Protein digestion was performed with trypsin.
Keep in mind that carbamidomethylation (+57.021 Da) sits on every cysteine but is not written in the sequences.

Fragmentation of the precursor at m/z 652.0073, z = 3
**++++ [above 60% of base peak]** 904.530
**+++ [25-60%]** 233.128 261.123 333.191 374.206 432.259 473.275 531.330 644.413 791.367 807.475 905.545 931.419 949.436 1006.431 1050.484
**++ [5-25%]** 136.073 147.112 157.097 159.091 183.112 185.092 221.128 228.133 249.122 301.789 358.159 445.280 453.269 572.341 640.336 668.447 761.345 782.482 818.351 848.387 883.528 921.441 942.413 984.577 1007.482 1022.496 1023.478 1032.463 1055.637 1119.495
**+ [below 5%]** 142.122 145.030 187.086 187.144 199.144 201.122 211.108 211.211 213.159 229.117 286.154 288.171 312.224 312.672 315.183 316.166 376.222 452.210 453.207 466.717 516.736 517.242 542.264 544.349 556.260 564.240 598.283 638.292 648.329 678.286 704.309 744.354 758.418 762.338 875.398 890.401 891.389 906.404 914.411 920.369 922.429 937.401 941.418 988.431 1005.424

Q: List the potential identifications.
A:
  LNYREDGTTPYIVVWK - 0.99

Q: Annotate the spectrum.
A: Y immonium 136.07 | y(1)+ 147.11 | W immonium 159.09 | int(VV) 199.14 | b(2)-NH3+ 211.11 | int(IV) 213.16 | b(2)+ 228.13 | int(PY-CO) 233.13 | int(PY) 261.12 | int(VW) 286.15 | y(2)-H2O+ 315.18 | y(2)-NH3+ 316.17 | y(2)+ 333.19 | int(PYI) 374.21 | int(YIV) 376.22 | y(3)+ 432.26 | int(PYIV) 473.28 | b(9)-H2O++ 516.74 | y(4)+ 531.33 | int(YRED) 564.24 | int(PYIVV) 572.34 | y(5)+ 644.41 | int(PYIVVW) 758.42 | b(6)+ 791.37 | y(6)+ 807.48 | b(7)+ 848.39 | y(7)+ 904.53 | a(8)+ 921.44 | b(8)-H2O+ 931.42 | b(8)+ 949.44 | a(9)+ 1022.50 | b(9)-H2O+ 1032.46 | b(9)+ 1050.48

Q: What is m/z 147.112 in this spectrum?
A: m/z 147.112 is assigned as y(1)+, that is, the last residue (K), charge 1+.

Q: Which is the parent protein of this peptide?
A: Translationally-controlled tumor protein homolog (SMACR_08885, A0A8S9A393), residues 148 to 163.

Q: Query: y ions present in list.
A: y1, y2, y3, y4, y5, y6 and y7.